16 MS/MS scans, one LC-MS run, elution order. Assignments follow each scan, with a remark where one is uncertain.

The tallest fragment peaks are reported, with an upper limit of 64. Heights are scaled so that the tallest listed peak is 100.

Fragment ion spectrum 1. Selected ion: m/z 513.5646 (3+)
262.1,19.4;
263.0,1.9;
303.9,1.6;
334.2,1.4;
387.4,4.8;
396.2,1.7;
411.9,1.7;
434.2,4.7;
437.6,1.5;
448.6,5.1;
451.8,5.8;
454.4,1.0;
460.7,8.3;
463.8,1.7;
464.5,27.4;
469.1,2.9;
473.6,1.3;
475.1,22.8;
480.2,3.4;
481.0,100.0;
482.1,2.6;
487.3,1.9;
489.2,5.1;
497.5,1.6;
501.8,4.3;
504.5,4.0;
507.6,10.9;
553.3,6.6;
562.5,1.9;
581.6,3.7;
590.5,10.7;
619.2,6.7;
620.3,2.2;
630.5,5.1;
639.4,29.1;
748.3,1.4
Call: (tmt)-LHS(ph)GSEGQGDSR - more likely than not; alternatively (tmt)-LHSGS(ph)EGQGDSR - less likely
The fragments leave the site open.
Peak identities (best match): y2+ (262.1), y4+ (434.2), b6-H2O++ (451.8), b6++ (460.7), precursor-H3PO4+++ (481.0), b7++ (489.2), b8-H3PO4++ (504.5), precursor-H2O+++ (507.6), b8++ (553.3), b9++ (581.6), b10-H3PO4++ (590.5), b10++ (639.4)

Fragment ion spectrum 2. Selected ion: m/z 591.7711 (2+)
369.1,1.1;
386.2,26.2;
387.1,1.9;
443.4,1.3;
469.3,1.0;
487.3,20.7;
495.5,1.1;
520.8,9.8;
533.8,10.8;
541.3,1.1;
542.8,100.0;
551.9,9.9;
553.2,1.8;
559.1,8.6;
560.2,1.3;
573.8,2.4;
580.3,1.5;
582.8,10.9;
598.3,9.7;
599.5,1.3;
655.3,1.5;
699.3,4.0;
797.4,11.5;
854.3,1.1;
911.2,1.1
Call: (tmt)-STS(ph)PDGGPR - highly likely; alternatively (tmt)-S(ph)TSPDGGPR - less likely; alternatively (tmt)-ST(ph)SPDGGPR - less likely
The fragments leave the site open.
Peak identities (best match): y4+ (386.2), y4+ isotope (387.1), b3-H3PO4+ (487.3), precursor-H3PO4++ (542.8), precursor-H2O++ (582.8), y6+ (598.3), b5-H3PO4+ (699.3), b5+ (797.4), b6+ (854.3)

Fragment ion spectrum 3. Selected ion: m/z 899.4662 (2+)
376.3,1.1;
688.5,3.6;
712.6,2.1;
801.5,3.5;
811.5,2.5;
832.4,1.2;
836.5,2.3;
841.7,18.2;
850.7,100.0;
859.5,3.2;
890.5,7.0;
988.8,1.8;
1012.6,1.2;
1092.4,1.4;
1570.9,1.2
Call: (tmt)-QRES(ph)VGGSPQSK(tmt) - highly likely
Peak identities: y1+ (376.3), y4+ (688.5), b4-H3PO4+ (712.6), b5-H3PO4+ (811.5), precursor-H3PO4++ (850.7), precursor-H2O++ (890.5), b8-H3PO4+ (1012.6), b8-H2O+ (1092.4)

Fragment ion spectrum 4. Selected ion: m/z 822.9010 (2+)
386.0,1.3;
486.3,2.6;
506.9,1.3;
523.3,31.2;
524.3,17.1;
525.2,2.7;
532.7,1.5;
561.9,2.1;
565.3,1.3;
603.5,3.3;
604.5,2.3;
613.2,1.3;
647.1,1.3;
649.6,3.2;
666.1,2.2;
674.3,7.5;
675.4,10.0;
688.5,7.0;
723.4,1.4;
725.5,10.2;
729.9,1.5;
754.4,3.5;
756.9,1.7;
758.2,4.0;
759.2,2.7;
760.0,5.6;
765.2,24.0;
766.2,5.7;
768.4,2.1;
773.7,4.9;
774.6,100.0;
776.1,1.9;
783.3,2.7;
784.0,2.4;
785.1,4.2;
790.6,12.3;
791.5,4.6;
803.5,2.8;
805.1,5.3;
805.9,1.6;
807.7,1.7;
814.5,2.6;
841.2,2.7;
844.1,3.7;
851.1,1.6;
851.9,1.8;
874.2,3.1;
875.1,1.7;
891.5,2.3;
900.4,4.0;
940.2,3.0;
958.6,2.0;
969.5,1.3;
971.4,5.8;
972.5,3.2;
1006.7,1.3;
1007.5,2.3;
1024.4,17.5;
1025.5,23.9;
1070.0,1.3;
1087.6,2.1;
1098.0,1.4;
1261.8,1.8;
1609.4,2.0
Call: (tmt)-GSSAAAPPSS(ph)PPPGR - more likely than not; alternatively (tmt)-GSSAAAPPS(ph)SPPPGR - less likely
The fragments leave the site open.
Peak identities (best match): y9++ (486.3), y5+ (523.3), b5+ (603.5), b6+ (674.3), y9+ (971.4), y9+ isotope (972.5), b10-H3PO4+ or y10-H2O+ (1024.4), y10-NH3+ (1025.5)

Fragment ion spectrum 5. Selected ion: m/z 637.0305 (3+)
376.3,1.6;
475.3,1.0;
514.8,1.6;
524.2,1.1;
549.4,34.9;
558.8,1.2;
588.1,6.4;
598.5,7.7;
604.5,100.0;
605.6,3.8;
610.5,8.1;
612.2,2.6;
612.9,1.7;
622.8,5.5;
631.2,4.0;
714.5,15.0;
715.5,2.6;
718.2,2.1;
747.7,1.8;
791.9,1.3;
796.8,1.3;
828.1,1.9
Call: (tmt)-SPGEAK(tmt)S(ph)PAAVK(tmt) - highly likely
Peak identities: b7-H3PO4++ (549.4), precursor-H3PO4+++ (604.5), precursor-H2O+++ (631.2), y5+ (714.5), y5+ isotope (715.5)

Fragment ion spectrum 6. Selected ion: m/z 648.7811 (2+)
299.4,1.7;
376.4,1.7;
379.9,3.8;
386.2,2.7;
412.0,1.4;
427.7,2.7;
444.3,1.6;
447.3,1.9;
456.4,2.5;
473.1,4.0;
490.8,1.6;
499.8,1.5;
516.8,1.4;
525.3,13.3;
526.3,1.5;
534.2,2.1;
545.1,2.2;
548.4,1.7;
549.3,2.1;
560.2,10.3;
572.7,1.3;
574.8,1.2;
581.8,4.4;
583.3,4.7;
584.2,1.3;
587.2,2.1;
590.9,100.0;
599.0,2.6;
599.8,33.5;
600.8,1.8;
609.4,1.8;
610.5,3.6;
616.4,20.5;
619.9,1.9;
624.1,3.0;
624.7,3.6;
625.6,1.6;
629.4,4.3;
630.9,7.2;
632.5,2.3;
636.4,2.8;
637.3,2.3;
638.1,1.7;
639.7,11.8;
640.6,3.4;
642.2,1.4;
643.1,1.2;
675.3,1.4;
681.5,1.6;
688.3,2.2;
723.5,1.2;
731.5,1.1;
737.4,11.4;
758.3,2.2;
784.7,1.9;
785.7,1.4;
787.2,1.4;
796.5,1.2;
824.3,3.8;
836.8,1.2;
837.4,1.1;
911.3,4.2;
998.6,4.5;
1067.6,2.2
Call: (tmt)-DYTQSSSS(ph)L - highly likely; alternatively (tmt)-DYTQSSS(ph)SL - less likely
The fragments leave the site open.
Peak identities (best match): y3+ (386.2), y4+ (473.1), y5+ (560.2), precursor-H3PO4++ (599.8), precursor-H2O++ (639.7), y6+ (688.3), b4+ (737.4), b5+ (824.3), b6+ (911.3), b7+ (998.6), b8-H3PO4+ (1067.6)

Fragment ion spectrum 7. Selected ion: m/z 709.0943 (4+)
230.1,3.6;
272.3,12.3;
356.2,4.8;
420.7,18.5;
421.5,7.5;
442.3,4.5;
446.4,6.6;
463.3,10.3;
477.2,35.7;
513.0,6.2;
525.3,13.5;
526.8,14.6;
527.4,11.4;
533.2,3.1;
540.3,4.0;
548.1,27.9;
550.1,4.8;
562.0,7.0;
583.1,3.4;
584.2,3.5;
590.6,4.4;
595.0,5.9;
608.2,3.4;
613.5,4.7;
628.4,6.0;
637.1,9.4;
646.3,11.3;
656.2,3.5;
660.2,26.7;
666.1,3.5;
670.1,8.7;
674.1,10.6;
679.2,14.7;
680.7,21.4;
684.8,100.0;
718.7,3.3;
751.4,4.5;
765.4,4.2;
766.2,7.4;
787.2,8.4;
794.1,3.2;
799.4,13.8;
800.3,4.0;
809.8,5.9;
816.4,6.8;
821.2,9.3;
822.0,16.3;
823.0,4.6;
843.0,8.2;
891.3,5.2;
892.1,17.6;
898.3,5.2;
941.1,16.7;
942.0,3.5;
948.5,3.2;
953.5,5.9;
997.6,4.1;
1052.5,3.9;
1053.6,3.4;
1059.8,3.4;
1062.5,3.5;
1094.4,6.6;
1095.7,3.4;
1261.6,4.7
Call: (tmt)-TDHGAEIVYK(tmt)S(ph)PVVSGDTS(ph)PR - highly likely; alternatively (tmt)-TDHGAEIVYK(tmt)S(ph)PVVSGDT(ph)SPR - less likely
The fragments leave the site open.
Peak identities (best match): y2+ (272.3), b6++ (420.7), y4-H3PO4+ (442.3), b2+ (446.4), b7++ (477.2), b10+++ (525.3), b8++ (526.8), y4+ (540.3), y10++ or b11-H3PO4+++ (548.1), y5-H2O+ (637.1), b13+++ (646.3), b14+++ (679.2), precursor-H3PO4++++ (684.8), b10++ (787.2), y7+ (799.4), y12++ (809.8), y8+ (898.3), y14++ (941.1), y15-H3PO4++ (948.5), b7+ (953.5), b8+ (1052.5), y10+ (1094.4), y11+ (1261.6)

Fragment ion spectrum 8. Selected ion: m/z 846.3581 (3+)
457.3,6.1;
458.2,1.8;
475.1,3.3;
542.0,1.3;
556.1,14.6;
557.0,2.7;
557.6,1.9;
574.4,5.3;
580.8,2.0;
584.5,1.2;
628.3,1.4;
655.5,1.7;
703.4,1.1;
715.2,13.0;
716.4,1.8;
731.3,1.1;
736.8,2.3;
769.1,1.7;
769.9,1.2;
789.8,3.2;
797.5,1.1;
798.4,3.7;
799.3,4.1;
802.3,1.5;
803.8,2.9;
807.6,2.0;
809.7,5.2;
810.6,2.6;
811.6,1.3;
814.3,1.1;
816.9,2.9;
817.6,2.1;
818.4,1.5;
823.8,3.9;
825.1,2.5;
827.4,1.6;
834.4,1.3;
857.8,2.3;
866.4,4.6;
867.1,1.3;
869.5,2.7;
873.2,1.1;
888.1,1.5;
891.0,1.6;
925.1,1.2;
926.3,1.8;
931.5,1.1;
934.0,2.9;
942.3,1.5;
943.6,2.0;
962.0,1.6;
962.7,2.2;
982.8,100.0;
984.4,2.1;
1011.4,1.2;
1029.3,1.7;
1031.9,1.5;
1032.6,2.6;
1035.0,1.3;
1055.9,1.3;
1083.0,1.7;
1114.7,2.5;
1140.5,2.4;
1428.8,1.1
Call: (ac)-SEDTVPEAAS(ph)PPPSQGQHYFDR - about even; alternatively (ac)-SEDTVPEAASPPPSQGQHY(ph)FDR - about even
The fragments leave the site open.
Peak identities (best match): b4-H2O+ (457.3), b4-H2O+ isotope (458.2), b4+ (475.1), b5-H2O+ (556.1), b5-H2O+ isotope (557.0), b5+ (574.4), y12++ (715.2), y13++ (798.4), b15-H2O++ (799.3), y15++ (869.5), y17++ (982.8)

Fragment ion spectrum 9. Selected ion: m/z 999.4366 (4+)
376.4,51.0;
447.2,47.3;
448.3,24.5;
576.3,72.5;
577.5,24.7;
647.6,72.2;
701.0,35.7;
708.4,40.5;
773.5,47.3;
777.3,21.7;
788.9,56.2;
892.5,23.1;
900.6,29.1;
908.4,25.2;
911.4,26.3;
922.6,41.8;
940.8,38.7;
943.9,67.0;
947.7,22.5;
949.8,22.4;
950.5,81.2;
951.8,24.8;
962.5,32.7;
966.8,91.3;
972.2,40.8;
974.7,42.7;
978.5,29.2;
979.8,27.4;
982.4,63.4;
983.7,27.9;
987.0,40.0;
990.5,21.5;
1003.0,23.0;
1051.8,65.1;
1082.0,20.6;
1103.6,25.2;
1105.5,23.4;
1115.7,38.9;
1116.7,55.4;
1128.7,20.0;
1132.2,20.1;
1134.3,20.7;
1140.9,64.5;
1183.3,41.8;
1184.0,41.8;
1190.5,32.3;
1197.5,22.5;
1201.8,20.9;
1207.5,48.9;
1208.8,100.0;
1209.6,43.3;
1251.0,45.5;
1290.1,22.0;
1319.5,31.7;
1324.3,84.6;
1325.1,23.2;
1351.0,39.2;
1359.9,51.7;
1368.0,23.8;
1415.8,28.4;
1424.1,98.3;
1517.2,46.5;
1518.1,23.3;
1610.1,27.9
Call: (tmt)-EGS(ph)SEK(tmt)DEGEQEEEEGETEAEGEGEEAEAK(tmt) - about even; alternatively (tmt)-EGSS(ph)EK(tmt)DEGEQEEEEGETEAEGEGEEAEAK(tmt) - about even; alternatively (tmt)-EGSSEK(tmt)DEGEQEEEEGET(ph)EAEGEGEEAEAK(tmt) - less likely
The fragments leave the site open.
Peak identities (best match): y1+ (376.4), y2+ (447.2), y3+ (576.3), y3+ isotope (577.5), y4+ (647.6), b8++ (701.0), b12++ (922.6), y16++ (947.7), y7+ (962.5), b13++ (987.0), b14++ (1051.8), a6+ (1128.7), y19-H2O++ or y27-H2O+++ (1132.2), y19++ (1140.9), b17++ (1208.8), b19++ (1324.3), b20++ (1359.9), b21++ (1424.1), b23++ (1517.2), b25++ (1610.1)

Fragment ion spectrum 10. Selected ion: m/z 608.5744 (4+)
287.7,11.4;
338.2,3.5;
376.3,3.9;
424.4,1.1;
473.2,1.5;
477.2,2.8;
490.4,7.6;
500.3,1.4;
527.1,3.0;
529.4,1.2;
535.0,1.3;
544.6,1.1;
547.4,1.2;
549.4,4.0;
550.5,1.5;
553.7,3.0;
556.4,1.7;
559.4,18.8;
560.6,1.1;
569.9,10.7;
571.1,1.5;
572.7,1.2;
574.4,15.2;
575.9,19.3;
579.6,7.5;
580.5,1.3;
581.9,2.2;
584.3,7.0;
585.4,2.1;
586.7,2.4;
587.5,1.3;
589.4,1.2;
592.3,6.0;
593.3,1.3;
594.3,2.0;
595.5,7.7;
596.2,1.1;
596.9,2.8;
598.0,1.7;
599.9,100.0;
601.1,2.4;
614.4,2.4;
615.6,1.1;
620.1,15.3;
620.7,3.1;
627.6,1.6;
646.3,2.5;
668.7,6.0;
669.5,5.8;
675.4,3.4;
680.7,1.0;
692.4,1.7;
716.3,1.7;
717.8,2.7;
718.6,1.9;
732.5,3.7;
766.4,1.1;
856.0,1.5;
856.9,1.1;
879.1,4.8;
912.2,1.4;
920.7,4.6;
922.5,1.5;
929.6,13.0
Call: (tmt)-QVLPSGASHFT(ph)PPQTPTK(tmt) - highly likely; alternatively (tmt)-QVLPSGAS(ph)HFTPPQTPTK(tmt) - less likely
The fragments leave the site open.
Peak identities (best match): y3++ (287.7), y1+ (376.3), y2+ (477.2), y3+ (574.4), y9-H3PO4++ (614.4), b11-H3PO4++ (668.7), y4+ (675.4), b14++ (879.1), b15++ (929.6)

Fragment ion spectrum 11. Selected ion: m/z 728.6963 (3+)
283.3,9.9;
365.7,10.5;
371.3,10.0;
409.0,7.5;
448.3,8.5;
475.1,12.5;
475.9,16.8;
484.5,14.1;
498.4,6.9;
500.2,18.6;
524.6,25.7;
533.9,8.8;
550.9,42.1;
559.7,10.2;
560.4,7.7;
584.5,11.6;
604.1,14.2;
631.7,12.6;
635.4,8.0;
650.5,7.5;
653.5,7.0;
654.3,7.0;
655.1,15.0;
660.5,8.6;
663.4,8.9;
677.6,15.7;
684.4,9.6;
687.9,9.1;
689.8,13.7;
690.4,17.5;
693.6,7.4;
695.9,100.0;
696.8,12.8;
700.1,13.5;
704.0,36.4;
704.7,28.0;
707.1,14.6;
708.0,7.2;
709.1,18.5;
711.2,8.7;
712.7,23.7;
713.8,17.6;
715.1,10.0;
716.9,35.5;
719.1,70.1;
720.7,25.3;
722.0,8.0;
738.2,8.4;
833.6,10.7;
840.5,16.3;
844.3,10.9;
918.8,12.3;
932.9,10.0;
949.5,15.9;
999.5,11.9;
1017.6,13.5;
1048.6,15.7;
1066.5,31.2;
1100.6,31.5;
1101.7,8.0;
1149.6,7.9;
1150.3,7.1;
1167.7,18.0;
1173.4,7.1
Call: (tmt)-S(ph)IQDLTVTGTEPGQVSSR - more likely than not; alternatively (tmt)-SIQDLT(ph)VTGTEPGQVSSR - less likely
The fragments leave the site open.
Peak identities (best match): y7++ (365.7), y4+ (448.3), y11-H2O++ (550.9), y11++ (559.7), b10-H2O++ (654.3), b10++ (663.4), precursor-H3PO4+++ (695.9), y14++ (716.9), b11-H2O++ (719.1), b15++ (918.8), b6-H2O+ (949.5), y10+ (1017.6), b7-H2O+ (1048.6), b7+ (1066.5), b8-H2O+ (1149.6), b8+ (1167.7)

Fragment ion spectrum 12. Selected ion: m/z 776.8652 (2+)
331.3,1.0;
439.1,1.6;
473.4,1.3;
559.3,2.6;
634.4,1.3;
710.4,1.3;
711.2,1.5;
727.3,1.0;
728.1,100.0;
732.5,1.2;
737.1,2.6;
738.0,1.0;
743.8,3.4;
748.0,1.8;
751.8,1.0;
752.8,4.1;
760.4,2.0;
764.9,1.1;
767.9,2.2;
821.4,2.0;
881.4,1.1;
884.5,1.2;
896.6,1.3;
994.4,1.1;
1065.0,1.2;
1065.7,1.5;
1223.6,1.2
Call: (tmt)-TIDFDAYS(ph)VGR - highly likely
Peak identities: b3+ (559.3), y6-H3PO4+ (634.4), precursor-H3PO4++ (728.1), precursor-H2O++ (767.9), b5+ (821.4), b9-H3PO4+ (1223.6)

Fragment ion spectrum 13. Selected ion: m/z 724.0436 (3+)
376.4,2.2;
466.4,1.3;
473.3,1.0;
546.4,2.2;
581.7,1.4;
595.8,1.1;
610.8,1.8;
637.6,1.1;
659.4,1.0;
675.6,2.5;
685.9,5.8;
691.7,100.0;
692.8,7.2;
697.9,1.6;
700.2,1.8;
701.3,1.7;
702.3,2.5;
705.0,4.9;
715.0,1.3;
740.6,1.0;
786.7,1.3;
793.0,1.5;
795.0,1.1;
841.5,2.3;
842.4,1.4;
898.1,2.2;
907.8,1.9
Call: (tmt)-IQQLS(ph)EGSMFGHGLK(tmt) - about even; alternatively (tmt)-IQQLSEGS(ph)MFGHGLK(tmt) - less likely
The fragments leave the site open.
Peak identities (best match): y1+ (376.4), y3+ (546.4), precursor-H3PO4+++ (691.7), b14++ (898.1)

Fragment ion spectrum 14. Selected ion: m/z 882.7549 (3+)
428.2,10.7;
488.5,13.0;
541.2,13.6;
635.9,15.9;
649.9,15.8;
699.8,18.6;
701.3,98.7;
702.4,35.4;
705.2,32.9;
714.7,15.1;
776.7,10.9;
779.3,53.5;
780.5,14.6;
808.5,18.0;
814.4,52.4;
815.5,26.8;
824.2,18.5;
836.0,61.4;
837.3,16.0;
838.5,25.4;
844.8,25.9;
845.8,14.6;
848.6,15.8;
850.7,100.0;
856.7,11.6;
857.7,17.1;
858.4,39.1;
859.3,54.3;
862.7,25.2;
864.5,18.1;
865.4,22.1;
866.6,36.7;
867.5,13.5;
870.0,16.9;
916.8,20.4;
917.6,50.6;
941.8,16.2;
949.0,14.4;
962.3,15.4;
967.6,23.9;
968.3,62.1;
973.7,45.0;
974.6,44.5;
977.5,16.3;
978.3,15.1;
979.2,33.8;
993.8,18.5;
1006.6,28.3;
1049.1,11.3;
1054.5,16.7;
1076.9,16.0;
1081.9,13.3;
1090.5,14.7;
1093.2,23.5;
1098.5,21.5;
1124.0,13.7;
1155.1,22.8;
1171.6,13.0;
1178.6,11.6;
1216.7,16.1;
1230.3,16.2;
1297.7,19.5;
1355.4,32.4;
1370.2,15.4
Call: (tmt)-QNS(ph)ATESAESIEIYIPEAQTR - about even; alternatively (tmt)-QNSAT(ph)ESAESIEIYIPEAQTR - less likely; alternatively (tmt)-QNSATES(ph)AESIEIYIPEAQTR - less likely
The fragments leave the site open.
Peak identities (best match): y6+ (701.3), y6+ isotope (702.4), b11-H2O++ (705.2), b12++ (779.3), y7+ (814.4), y7+ isotope (815.5), b14++ (916.8), b15++ (973.7), y8+ (977.5), y9+ (1090.5), b8+ (1098.5)

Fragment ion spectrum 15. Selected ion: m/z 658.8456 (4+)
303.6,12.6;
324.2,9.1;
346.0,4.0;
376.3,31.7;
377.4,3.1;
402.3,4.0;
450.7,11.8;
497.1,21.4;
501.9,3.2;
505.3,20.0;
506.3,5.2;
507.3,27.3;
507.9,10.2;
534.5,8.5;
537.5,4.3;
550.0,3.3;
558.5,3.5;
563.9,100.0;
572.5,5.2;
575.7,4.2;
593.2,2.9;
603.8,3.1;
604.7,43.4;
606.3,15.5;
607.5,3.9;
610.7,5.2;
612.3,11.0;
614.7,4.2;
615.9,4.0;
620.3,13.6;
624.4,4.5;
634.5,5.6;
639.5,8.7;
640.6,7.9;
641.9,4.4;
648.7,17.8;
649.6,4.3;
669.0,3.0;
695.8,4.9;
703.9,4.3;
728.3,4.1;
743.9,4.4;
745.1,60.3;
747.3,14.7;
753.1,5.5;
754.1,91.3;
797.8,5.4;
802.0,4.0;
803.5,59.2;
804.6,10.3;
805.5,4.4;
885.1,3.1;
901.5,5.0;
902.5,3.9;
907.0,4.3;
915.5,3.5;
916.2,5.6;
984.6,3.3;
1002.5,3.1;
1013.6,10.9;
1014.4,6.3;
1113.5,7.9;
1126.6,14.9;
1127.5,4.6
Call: (tmt)-M(ox)ESPIPILPLPT(ph)PDAETEK(tmt) - almost certain
Peak identities: y3++ (303.6), y1+ (376.3), y1+ isotope (377.4), b6++ (450.7), y2+ (505.3), b7++ (507.3), b8++ (563.9), y3+ (606.3), y3+ isotope (607.5), b9++ (612.3), y9++ (648.7), b10++ (669.0), y11-H2O++ (745.1), y11++ (754.1), b5+ (803.5), b5+ isotope (804.6), y14++ (915.5), b7+ (1013.6), b7+ isotope (1014.4), b8+ (1126.6), b8+ isotope (1127.5)

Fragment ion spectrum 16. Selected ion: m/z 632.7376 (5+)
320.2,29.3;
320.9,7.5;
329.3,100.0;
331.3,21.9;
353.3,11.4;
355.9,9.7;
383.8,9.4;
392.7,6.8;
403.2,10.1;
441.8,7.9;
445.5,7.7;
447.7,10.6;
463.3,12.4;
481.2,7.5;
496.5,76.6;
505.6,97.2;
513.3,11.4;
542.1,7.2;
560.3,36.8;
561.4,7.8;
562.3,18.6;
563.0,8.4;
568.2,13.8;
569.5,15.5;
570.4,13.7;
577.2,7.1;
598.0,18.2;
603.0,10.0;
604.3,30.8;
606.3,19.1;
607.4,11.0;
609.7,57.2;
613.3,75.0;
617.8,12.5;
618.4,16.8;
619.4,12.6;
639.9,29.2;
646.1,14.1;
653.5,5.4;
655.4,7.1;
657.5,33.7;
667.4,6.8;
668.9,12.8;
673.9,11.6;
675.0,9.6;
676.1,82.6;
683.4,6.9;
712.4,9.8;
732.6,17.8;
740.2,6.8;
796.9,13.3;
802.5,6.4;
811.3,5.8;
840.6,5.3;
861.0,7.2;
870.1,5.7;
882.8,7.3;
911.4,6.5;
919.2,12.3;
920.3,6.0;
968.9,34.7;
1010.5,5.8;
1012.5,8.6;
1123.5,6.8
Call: (tmt)-VASS(ph)VEQLNIIEDEVSQPLAAPPSK(tmt) - about even; alternatively (tmt)-VAS(ph)SVEQLNIIEDEVSQPLAAPPSK(tmt) - about even
The fragments leave the site open.
Peak identities (best match): b1+ (329.3), y2+ (463.3), y3+ (560.3), y3+ isotope (561.4), y9++ (569.5), precursor-H3PO4^5 (613.3), b5-H3PO4+ (655.4), y4+ (657.5), b10++ (676.1), b12++ (796.9), b14-H3PO4++ (870.1), b14++ (919.2), b15++ (968.9), b7+ (1010.5), b16++ (1012.5), b8+ (1123.5)

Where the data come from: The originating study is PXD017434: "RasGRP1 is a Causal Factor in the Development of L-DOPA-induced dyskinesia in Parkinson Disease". The sample analysed here came from Mus musculus. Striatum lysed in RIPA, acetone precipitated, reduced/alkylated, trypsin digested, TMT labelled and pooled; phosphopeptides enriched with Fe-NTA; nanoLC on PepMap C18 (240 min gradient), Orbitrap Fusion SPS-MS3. Digestion was done with trypsin. Instrument: Orbitrap Fusion (fragmentation by CID). Fragment masses are of low resolution, good to about 0.5 m/z.